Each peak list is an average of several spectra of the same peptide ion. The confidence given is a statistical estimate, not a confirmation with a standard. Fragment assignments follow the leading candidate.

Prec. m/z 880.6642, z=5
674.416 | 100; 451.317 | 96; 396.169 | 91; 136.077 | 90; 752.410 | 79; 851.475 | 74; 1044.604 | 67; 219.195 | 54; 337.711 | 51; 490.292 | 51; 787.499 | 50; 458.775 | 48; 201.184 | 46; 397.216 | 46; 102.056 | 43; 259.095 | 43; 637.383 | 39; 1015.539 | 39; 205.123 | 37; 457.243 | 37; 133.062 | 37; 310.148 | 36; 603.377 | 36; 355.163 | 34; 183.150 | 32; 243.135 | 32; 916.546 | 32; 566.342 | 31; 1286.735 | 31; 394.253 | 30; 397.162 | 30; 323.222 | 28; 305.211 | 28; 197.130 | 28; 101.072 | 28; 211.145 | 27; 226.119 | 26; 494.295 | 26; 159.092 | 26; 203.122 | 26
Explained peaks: y1 at 451.317 | y2 at 566.342 | y3 at 637.383 | y4 at 752.410 | y5 at 851.475 | b2 at 490.292 | b3 at 603.377 | b4 at 674.416 | b5 at 787.499 | b6 at 916.546 | b8 at 1044.604 | b10 at 1286.735 | internal-PL-CO at 183.150 | internal-PL at 211.145 | internal-IE at 243.135 | imm(Q) at 101.072 | imm(E) at 102.056 | imm(Y) at 136.077 | imm(W) at 159.092 | tag ion at 305.211
Suggested sequence: (itraq8)-GQIAIEAGLEPLADLLWSDPSHTPEVAAAQYVDADK(itraq8)
Posterior probability: 90%
Mods: an iTRAQ 8-plex tag on the N-terminus and an iTRAQ 8-plex tag on K36
Matched intensity: 56%
Bonds covered: 12 of 35

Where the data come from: organism=Escherichia coli. Fragmentation mode: HCD.